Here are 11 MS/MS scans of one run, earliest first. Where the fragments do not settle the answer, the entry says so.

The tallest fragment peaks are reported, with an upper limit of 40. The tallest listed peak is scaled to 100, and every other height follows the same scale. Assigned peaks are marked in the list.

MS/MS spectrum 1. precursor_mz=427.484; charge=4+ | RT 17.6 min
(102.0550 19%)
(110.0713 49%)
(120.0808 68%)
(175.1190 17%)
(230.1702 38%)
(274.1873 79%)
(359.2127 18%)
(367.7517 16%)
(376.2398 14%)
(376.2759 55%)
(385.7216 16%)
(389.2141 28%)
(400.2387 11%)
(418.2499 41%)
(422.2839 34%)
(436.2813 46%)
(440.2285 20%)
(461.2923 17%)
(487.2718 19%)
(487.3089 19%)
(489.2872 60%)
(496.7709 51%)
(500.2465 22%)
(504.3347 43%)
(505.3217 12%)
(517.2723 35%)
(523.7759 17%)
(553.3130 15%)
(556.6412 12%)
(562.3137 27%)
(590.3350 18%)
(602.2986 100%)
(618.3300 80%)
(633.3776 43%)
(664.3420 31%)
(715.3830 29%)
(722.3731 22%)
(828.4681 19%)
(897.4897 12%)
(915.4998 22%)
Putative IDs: none found
Measured neutral mass: 1705.907 Da

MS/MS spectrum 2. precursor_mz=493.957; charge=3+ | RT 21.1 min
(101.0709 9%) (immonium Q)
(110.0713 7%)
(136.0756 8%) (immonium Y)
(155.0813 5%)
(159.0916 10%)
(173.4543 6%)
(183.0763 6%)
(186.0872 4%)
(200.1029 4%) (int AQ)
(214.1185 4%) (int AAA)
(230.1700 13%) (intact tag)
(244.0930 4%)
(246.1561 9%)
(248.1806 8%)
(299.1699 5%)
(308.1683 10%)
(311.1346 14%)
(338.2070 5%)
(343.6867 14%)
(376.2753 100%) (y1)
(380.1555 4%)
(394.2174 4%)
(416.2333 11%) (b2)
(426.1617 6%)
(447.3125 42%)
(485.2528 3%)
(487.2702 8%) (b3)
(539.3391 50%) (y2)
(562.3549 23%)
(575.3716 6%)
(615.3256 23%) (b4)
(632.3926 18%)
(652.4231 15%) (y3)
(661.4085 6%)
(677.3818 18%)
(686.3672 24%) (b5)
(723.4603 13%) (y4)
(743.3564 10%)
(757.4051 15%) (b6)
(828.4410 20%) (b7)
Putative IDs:
#1 (+229.16)-AN(+0.98)AQAAALYK(+229.16) (secure, 98%)
Chemical formula: C61[13C]8H112N14[15N]2O19
Calculated mass: 1478.8499 Da
Organism: Homo sapiens
Measured neutral mass: 1478.849 Da

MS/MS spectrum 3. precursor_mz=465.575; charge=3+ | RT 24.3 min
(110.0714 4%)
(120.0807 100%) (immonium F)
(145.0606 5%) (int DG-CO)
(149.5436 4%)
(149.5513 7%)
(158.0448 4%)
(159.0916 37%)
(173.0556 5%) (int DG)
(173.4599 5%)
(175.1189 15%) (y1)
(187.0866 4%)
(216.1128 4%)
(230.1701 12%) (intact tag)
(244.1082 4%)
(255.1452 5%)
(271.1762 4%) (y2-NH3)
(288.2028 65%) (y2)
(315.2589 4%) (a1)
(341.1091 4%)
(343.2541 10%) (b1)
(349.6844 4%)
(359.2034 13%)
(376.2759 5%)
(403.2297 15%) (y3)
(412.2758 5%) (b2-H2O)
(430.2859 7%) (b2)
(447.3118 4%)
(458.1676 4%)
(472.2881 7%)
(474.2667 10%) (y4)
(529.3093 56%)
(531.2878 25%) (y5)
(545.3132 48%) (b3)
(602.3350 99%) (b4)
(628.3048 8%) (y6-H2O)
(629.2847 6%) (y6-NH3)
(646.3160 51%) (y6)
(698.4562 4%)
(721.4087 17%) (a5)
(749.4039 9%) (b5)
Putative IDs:
#1 (+229.16)-LSDGFN(+0.98)GADLR (secure, 99%)
Chemical formula: C57[13C]4H96N15[15N]O21
Calculated mass: 1393.7040 Da
Organism: Homo sapiens
Measured neutral mass: 1393.703 Da

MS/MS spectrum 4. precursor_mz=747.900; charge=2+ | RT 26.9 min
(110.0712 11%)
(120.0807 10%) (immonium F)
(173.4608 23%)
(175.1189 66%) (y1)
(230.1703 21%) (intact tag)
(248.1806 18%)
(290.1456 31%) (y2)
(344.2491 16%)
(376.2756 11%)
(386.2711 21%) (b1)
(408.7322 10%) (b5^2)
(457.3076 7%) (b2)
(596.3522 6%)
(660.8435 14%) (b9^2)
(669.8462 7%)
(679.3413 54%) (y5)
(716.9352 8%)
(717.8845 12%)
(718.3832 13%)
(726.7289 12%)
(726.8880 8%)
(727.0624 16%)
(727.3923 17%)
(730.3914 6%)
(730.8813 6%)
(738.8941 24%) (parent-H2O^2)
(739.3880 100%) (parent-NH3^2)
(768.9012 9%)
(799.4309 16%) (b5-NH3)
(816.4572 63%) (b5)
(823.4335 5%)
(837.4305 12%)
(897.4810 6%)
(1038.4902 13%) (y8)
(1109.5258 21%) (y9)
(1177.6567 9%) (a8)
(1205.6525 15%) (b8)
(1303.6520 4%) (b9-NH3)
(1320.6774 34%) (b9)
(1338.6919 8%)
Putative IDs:
#1 (+229.16)-RAPFDLFEN(+0.98)R (secure, 99%)
Chemical formula: C65[13C]4H104N17[15N]O19
Calculated mass: 1493.7830 Da
Organism: Homo sapiens
Measured neutral mass: 1493.785 Da

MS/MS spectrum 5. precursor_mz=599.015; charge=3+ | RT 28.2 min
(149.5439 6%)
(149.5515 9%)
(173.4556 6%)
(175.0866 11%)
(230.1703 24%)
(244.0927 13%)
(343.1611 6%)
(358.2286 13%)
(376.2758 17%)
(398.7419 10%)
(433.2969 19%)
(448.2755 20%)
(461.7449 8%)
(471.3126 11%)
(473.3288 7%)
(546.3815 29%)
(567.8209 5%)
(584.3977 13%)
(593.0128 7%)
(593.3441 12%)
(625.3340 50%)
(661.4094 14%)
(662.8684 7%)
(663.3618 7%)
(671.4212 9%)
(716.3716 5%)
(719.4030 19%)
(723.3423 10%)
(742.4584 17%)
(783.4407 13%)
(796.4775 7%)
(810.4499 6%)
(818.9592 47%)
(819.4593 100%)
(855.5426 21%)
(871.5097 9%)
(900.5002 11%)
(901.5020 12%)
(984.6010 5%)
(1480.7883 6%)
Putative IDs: none found
Measured neutral mass: 1794.023 Da

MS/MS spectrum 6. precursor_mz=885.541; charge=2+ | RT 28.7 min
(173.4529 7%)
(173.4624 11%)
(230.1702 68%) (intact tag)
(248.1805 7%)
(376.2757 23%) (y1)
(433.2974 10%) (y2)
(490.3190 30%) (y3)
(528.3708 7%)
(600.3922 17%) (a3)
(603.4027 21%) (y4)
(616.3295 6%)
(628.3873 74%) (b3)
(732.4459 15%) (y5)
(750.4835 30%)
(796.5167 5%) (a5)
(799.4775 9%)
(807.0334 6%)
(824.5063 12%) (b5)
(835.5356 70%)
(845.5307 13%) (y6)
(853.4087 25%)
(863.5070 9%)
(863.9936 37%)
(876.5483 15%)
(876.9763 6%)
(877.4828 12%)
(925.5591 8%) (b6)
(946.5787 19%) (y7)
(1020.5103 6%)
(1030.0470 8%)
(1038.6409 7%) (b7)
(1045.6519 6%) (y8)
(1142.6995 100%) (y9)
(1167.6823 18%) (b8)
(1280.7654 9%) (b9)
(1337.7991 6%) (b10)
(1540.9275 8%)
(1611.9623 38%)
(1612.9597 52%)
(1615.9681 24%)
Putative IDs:
#1 (+229.16)-GIK(+100.02)PVTLELGGK(+229.16) (probable, 90%)
Chemical formula: C75[13C]8H142N16[15N]2O23
Calculated mass: 1769.0704 Da
Organism: Homo sapiens
Measured neutral mass: 1769.067 Da

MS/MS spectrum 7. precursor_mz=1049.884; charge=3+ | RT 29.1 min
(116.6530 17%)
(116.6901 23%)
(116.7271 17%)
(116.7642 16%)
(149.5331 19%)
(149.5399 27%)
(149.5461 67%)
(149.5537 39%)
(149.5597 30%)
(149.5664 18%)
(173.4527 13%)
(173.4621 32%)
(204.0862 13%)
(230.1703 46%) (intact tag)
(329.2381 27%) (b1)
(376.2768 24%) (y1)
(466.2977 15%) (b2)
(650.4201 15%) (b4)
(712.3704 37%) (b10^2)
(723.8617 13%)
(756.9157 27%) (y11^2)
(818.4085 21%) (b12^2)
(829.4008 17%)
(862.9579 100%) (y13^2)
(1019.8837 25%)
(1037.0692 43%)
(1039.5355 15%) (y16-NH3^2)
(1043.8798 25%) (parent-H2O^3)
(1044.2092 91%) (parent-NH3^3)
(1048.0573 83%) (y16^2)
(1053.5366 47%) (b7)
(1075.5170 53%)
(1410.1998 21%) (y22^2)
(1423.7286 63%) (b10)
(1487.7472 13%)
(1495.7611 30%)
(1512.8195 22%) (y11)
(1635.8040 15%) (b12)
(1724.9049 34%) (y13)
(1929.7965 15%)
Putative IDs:
#1 (+229.16)-VHAIQC(+57.02)DVRDPDMVQNTVSELIK(+229.16), carrying a sodium ion in place of a proton (+21.982 Da) at an undetermined site (uncertain, 40%)
#2 anything else (uncertain, 60%)
Measured neutral mass: 3146.630 Da

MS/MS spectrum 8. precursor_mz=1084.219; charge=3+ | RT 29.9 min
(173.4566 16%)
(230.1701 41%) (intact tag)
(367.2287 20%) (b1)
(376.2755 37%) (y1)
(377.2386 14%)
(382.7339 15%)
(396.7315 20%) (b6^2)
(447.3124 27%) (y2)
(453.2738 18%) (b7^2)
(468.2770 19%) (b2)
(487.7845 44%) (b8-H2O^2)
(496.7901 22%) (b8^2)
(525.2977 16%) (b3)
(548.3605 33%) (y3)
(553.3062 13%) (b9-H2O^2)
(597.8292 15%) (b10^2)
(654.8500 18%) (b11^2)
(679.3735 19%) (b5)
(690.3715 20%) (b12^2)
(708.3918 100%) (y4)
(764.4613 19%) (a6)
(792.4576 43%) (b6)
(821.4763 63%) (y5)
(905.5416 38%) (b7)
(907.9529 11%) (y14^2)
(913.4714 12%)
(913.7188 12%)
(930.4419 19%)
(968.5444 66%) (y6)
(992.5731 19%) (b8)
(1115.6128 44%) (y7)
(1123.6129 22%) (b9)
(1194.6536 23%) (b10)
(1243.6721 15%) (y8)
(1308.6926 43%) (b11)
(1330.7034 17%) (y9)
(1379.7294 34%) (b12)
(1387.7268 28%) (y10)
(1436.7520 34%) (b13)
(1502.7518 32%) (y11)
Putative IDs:
#1 (+229.16)-HTGPGILSMANAGPNTN(+0.98)GSQFFIC(+57.02)TAK(+229.16) (probable, 95%)
Chemical formula: C136[13C]8H226N36[15N]2O43S2
Calculated mass: 3249.6316 Da
Organism: Homo sapiens
Measured neutral mass: 3249.635 Da

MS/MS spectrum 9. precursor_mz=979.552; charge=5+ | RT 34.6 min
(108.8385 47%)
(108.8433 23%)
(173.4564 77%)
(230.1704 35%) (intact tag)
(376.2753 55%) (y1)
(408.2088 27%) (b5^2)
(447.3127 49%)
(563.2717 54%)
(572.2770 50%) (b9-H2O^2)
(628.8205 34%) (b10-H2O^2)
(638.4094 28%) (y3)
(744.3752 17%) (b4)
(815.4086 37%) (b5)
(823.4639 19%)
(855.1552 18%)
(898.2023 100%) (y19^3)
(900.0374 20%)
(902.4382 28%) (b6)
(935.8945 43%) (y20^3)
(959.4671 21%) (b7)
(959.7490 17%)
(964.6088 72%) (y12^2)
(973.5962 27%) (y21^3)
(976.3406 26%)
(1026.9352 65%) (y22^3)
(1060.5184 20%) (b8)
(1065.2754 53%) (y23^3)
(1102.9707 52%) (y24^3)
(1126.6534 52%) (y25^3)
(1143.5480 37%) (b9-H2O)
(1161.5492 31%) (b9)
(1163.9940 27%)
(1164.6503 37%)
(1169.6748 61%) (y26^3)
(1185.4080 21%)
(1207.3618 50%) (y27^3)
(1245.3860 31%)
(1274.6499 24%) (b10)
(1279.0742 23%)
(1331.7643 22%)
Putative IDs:
#1 (+229.16)-K(+100.02)DGNASGTTLLEALDC(+57.02)ILPPTRPTDK(+229.16)PLRLPLQDVYK(+229.16) (probable, 90%)
Chemical formula: C209[13C]12H365N52[15N]3O66S
Calculated mass: 4892.6930 Da
Measured neutral mass: 4892.724 Da

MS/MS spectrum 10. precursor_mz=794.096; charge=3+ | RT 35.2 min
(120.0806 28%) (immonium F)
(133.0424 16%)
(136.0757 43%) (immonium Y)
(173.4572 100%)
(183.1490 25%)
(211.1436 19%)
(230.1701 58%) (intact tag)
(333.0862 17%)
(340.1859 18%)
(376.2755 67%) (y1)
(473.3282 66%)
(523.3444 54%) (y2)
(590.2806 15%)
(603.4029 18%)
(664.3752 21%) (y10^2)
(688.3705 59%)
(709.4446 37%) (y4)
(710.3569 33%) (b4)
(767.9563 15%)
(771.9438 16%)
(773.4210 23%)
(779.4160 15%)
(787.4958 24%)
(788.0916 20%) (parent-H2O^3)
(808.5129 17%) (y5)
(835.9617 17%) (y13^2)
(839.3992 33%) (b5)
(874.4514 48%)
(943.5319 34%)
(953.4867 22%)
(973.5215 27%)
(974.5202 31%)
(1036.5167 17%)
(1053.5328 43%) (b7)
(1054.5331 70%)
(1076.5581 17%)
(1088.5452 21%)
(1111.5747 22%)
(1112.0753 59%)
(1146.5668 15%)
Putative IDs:
#1 (+229.16)-TYTDELTPIESAVSVFK(+229.16) plus a sodium ion in place of a proton (+21.982 Da), site not determined (uncertain, 40%)
#2 anything else (uncertain, 60%)
Measured neutral mass: 2379.266 Da

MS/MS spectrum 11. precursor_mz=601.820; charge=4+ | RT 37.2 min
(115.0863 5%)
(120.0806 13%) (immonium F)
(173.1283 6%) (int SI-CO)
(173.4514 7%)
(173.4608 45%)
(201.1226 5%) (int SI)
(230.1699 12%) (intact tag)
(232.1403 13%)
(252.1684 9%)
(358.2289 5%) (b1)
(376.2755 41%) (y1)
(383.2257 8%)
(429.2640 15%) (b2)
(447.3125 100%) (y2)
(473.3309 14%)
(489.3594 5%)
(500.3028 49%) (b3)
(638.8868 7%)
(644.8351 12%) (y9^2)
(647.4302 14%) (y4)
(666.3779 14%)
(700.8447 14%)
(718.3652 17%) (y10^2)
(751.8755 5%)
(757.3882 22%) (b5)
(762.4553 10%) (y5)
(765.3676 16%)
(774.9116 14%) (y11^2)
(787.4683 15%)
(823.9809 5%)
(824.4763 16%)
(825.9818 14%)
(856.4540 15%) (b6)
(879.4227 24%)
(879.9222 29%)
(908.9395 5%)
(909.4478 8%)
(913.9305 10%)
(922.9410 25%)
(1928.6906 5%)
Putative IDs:
#1 (+229.16)-QAAPC(+57.02)VLFFDELDSIAK(+229.16) plus a sodium ion in place of a proton (+21.982 Da), site not determined (probable, 90%)
Organism: Homo sapiens
Measured neutral mass: 2403.251 Da

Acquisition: Species: Homo sapiens. Recorded for this sample: material: sperm from semen; clinical group: normal. The protein sample was treated with trypsin for digestion. Precursors were fragmented using HCD; instrument: Orbitrap Fusion.